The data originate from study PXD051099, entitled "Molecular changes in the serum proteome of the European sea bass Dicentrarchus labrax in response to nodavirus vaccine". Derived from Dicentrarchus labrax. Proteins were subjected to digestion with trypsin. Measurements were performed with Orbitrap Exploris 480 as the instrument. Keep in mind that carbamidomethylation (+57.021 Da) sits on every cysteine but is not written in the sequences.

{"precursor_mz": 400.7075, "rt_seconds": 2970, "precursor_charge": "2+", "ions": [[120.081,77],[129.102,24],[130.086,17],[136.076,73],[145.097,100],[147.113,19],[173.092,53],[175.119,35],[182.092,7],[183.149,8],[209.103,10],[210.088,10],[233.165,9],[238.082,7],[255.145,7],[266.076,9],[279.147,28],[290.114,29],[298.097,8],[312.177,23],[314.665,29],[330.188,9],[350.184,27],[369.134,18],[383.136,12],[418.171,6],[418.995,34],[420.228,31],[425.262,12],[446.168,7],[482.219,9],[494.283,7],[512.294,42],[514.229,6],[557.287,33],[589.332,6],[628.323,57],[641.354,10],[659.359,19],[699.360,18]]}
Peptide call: TAAHCLK
Est. probability: 98%
Elemental formula: C33H57N11O10S; Cleavages seen: 5 of 6; Termini: one end was not made by the enzyme
Matched peaks:
ion	m/z
y1-H2O	129.102
y1-NH3	130.086
a2	145.097
y1	147.113
b2	173.092
b4-H2O++	182.092
internal-AH	209.103
y4++	279.147
internal-HC	298.097
y5++	314.665
y6++	350.184
internal-AHC	369.134
y3	420.228
internal-AHCL	482.219
y4	557.287
y5	628.323
y6	699.360